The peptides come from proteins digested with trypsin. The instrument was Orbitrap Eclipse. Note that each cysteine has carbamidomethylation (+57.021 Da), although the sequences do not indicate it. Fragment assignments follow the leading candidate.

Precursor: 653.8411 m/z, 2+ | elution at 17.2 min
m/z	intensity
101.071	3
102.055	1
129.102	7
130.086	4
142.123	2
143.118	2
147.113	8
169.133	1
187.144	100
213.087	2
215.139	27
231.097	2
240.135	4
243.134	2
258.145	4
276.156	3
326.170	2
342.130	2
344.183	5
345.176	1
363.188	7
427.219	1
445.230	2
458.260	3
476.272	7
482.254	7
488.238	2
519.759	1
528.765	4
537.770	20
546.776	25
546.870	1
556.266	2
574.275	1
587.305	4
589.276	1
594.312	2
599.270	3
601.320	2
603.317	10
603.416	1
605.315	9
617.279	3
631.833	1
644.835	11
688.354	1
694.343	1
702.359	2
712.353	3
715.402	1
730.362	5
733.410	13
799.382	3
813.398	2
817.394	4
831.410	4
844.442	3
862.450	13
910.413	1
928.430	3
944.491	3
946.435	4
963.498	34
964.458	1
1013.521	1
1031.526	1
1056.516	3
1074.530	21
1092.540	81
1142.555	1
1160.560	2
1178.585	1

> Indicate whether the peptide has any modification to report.
No, none to report.

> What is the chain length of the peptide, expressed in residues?
It contains 11 residues.

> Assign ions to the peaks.
immonium E = 102.055 | y1-18 = 129.102 | y1-17 = 130.086 | y1 = 147.113 | a2 = 187.144 | internal ET-18 = 213.087 | b2 = 215.139 | internal ET = 231.097 | internal IE = 243.134 | y2-18 = 258.145 | y2 = 276.156 | b3-18 = 326.170 | b3 = 344.183 | y3-18 = 345.176 | y3 = 363.188 | b4-18 = 427.219 | b4 = 445.230 | y4-18 = 458.260 | y4 = 476.272 | y8(2+) = 482.254 | internal ETEK = 488.238 | y9-18(2+) = 537.770 | y9(2+) = 546.776 | b5-18 = 556.266 | b5 = 574.275 | y5-18 = 587.305 | y10-18(2+) = 594.312 | y10(2+) = 603.317 | y5 = 605.315 | precursor-18(2+) = 644.835 | y6-18 = 715.402 | y6 = 733.410 | b7-18 = 813.398 | b7 = 831.410 | y7-18 = 844.442 | y7 = 862.450 | b8 = 944.491 | y8 = 963.498 | b9-18 = 1013.521 | b9 = 1031.526 | y9-18 = 1074.530 | y9 = 1092.540 | b10-18 = 1142.555 | b10 = 1160.560

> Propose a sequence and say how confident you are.
TIETEKELSEK [99%]

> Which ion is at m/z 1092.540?
The ion y9 accounts for m/z 1092.540: the last 9 residues (ETEKELSEK), charge 1+.

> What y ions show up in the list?
y1, y2, y3, y4, y5, y6, y7, y8, y9 and y10.

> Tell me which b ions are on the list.
b2, b3, b4, b5, b7, b8, b9 and b10.

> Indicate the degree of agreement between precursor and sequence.
theoretical_mz=653.8405; error=+1.0 ppm.